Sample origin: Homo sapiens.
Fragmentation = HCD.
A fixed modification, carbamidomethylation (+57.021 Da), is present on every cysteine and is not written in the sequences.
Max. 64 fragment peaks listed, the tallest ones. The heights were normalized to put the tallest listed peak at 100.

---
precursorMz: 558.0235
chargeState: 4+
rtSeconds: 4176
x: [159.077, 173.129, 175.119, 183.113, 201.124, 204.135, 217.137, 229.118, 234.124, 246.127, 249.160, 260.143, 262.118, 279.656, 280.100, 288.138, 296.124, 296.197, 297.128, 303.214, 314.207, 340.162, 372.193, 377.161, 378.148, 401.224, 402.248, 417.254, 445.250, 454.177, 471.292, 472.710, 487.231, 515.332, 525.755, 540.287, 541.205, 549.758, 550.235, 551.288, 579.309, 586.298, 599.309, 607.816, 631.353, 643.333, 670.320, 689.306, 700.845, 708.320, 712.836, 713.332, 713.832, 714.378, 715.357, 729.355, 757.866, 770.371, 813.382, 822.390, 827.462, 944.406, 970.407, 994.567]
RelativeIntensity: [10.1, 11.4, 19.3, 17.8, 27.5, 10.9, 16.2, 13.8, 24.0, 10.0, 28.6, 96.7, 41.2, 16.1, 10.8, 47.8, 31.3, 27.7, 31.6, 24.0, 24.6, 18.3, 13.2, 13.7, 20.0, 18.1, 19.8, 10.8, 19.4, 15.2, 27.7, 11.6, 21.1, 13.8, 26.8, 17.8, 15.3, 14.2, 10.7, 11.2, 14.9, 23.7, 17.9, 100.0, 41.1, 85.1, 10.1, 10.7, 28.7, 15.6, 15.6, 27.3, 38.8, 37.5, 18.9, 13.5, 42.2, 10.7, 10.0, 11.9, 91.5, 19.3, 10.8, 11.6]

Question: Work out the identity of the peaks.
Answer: 402.248 -> y3+ +NRL, 515.332 -> y4+ +I, 579.309 -> y9++, 607.816 -> y10++ +G, 643.333 -> y11++ +A, 700.845 -> y12++ +D, 729.355 -> y13++ +G, 757.866 -> y14++ +G, 822.390 -> y15++ +E, 340.162 -> b3+ +TTH, 487.231 -> b4+ +F, 586.298 -> b5+ +V, 944.406 -> b9+, 472.710 -> b9++, 599.309 -> y10-NH3++, 813.382 -> y15-H2O++

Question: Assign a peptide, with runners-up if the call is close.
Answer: {"TTHFVEGGDAGNREDQINRL": "99%"}

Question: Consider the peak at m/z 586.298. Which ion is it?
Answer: Peak at m/z 586.298, assigned b5+: the first 5 residues (TTHFV), charge 1+.

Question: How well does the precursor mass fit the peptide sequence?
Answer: The calculated m/z is 558.0215, so the error is +3.5 ppm.